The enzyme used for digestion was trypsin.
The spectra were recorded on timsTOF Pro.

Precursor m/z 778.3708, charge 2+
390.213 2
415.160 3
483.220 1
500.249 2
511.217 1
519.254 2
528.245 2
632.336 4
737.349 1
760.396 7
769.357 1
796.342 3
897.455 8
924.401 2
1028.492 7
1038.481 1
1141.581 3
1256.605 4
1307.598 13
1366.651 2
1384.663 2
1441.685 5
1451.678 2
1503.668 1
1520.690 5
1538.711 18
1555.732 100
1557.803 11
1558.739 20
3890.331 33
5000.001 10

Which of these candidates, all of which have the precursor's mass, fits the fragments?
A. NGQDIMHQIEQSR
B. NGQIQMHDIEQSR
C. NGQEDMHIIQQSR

Choice A, NGQDIMHQIEQSR. A count of matched b and y ions gives 14 for A, 7 for B and 5 for C.

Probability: 99%
Ions assigned: 390.21 is y3, 519.25 is y4, 632.34 is y5, 760.40 is y6, 897.46 is y7, 1028.49 is y8, 1141.58 is y9, 1256.61 is y10, 1384.66 is y11, 1441.69 is y12, 415.16 is b4, 528.25 is b5, 796.34 is b7, 924.40 is b8, 1366.65 is y11-H2O, 511.22 is b5-NH3, 500.25 is a5, 769.36 is parent-H2O(2+), 1555.73 is parent